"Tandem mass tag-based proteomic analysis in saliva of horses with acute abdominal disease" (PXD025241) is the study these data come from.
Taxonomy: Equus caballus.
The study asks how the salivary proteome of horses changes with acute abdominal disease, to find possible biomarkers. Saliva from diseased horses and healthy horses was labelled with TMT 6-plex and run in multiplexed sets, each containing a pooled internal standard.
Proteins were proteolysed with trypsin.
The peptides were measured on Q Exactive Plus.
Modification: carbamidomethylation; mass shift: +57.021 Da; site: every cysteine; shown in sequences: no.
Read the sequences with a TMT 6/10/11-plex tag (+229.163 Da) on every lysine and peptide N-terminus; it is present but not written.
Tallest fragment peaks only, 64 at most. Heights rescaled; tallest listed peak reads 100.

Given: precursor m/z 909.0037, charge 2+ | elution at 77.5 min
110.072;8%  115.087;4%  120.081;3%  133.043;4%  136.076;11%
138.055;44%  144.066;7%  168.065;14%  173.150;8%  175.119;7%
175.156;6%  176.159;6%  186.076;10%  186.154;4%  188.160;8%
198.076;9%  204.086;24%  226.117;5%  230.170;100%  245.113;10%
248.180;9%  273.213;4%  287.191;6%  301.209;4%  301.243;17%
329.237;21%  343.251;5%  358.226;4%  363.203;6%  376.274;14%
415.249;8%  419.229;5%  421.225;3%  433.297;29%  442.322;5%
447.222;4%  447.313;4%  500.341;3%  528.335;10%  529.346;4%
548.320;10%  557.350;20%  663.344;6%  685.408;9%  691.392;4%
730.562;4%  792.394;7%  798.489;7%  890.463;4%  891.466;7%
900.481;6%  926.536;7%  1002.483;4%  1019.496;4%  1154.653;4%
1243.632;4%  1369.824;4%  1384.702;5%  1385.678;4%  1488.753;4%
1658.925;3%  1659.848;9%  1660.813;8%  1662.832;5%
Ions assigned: 230.17 whole tag; 301.24 a1+; 329.24 b1+; 376.27 y1+; 433.30 y2+; 442.32 b2+; 529.35 a3+; 548.32 y3+; 557.35 b3+; 663.34 y4+; 685.41 b4+; 792.39 y5+; 798.49 b5+; 891.47 y6+; 900.48 parent-NH3++; 926.54 b6+; 1002.48 y7-NH3+; 1154.65 b8+; 1243.63 y9-NH3+; 1384.70 b10+; 1488.75 y11+
First choice: VIDQLQVEDDGK (prob. 99%)
Formula: C73[13C]8H135N17[15N]2O27; Calculated monoisotopic mass: 1815.9984 Da; Precursor mass error: -3.0 ppm; Share of listed intensity explained: 48%; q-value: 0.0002; Organism: Equus caballus; Cleavage: one end was not made by the enzyme